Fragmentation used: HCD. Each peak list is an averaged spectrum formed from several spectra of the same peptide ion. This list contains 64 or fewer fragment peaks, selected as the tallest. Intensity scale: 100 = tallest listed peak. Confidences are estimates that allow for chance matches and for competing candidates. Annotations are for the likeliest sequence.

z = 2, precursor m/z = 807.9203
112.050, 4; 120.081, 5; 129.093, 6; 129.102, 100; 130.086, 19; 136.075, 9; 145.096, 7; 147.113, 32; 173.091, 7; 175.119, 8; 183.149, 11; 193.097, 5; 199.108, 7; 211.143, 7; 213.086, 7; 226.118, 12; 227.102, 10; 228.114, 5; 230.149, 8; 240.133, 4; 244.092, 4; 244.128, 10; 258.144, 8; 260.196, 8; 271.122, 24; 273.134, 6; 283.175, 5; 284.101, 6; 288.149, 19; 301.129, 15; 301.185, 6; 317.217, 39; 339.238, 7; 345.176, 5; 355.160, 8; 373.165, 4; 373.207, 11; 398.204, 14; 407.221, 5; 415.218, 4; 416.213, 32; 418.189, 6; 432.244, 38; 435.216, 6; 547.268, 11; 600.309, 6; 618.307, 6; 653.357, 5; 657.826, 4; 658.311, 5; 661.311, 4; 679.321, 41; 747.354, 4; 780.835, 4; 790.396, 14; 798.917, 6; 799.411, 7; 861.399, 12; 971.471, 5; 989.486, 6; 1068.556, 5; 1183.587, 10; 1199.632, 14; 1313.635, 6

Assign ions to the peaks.
147.113 is y1, 260.196 is y2, 317.217 is y3, 432.244 is y4, 547.268 is y5, 618.307 is y6, 747.354 is y7, 861.399 is y8, 989.486 is y9, 1199.632 is y11, 600.309 is y11^2, 657.826 is y12^2, 173.091 is b2, 301.185 is b3, 416.213 is b4, 1068.556 is b10, 1183.587 is b11, 129.102 is y1-H2O, 130.086 is y1-NH3, 415.218 is y4-NH3, 971.471 is y9-H2O, 283.175 is b3-H2O, 398.204 is b4-H2O, 145.096 is a2, 798.917 is precursor-H2O^2, 799.411 is precursor-NH3^2, 183.149 is int(PI-CO), 211.143 is int(PI), 213.086 is int(DP), 230.149 is int(TK), 244.092 is int(NE), 244.128 is int(KD), 339.238 is int(PIK), 345.176 is int(TKD), 653.357 is int(PIKNEA)

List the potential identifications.
1) ATKDPIKNEAN(+0.98)N(+0.98)GLK - 0.99

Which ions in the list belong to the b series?
b2, b3, b4, b10 and b11.

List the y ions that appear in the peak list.
y1, y2, y3, y4, y5, y6, y7, y8, y9, y11 and y12.

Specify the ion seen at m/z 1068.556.
Ion: b10. m/z: 1068.556. Corresponds to the first 10 residues (ATKDPIKNEA), charge 1+.